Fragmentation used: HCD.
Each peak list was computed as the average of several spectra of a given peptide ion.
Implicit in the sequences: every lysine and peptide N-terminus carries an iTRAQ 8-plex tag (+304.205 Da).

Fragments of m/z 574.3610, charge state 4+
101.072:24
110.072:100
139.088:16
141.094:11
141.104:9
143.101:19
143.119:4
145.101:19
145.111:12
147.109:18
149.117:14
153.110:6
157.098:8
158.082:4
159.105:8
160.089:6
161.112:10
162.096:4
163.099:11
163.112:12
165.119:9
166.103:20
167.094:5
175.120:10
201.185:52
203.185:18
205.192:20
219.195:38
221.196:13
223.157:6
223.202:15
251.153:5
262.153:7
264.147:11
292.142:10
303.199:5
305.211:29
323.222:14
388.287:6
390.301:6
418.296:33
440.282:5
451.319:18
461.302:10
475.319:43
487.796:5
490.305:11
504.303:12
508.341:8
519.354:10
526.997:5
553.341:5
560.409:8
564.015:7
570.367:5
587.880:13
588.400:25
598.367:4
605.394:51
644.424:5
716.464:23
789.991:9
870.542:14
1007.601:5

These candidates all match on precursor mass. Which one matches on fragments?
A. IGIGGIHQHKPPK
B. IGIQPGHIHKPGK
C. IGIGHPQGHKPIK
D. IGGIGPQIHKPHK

B (IGIQPGHIHKPGK). Matching the b and y ions to the spectrum gives 5 for A, 17 for B, 8 for C and 4 for D.

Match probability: 99%
Ions assigned: {"110.072": "imm. H", "605.394": "y3", "475.319": "b2", "418.296": "b1", "305.211": "cleaved tag", "588.400": "b3", "101.072": "imm. Q", "716.464": "b4", "451.319": "y1", "870.542": "b6", "587.880": "y5++", "504.303": "b7++", "292.142": "internal PGH", "519.354": "y4++", "789.991": "y9++", "508.341": "y2", "560.409": "a3", "564.015": "b10+++", "223.157": "internal HI-CO", "390.301": "a1", "251.153": "internal HI", "644.424": "y6++", "570.367": "internal HK", "1007.601": "b7", "303.199": "y3++", "526.997": "y9+++"}